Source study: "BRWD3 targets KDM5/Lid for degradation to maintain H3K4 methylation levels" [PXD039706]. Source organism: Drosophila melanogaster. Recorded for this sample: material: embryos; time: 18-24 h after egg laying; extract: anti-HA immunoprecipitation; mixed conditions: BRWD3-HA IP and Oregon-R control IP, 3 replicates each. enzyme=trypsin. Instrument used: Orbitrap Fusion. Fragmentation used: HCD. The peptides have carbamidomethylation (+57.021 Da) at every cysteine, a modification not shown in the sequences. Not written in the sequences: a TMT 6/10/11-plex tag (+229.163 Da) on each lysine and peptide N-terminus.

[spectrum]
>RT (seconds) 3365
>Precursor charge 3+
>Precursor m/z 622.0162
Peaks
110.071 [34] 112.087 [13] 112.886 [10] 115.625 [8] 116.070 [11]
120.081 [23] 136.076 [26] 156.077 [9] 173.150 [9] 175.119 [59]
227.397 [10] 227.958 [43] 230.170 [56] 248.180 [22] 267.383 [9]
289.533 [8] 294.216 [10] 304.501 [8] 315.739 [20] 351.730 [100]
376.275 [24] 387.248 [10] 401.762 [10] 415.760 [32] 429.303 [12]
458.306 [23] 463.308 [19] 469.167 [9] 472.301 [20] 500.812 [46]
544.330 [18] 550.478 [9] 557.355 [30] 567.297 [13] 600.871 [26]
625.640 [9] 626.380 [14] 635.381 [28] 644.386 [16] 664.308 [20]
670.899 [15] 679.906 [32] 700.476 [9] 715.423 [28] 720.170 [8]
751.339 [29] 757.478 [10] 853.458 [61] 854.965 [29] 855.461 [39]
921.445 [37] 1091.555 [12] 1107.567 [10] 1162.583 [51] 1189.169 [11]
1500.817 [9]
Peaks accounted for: y1 +R (175.12) | y6 (664.31) | y7 +S (751.34) | y9 +GL (921.45) | y11 +GL (1091.56) | y12 +A (1162.58) | b1++ +K (294.22) | b2++ +D (351.73) | b3++ +A (387.25) | b4++ +G (415.76) | b5++ +L (472.30) | b6++ +G (500.81) | b7++ +L (557.36) | b8++ +S (600.87) | b9++ +S (644.39) | b10++ +A (679.91) | b11++ +A (715.42) | b9-H2O++ (635.38) | b10-H2O++ (670.90) | imm. R-NH3 (112.09) | tag ion (230.17)
Match: KDAGLGLSSAAMER
Posterior probability: 99%
Formula: C73[13C]8H140N20[15N]2O25S | Share of listed intensity explained: 53% | Cleavages seen: 12 of 13 | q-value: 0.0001 | Observed mass: 1863.027 Da | Order not fixed by the main ion series: M12-E13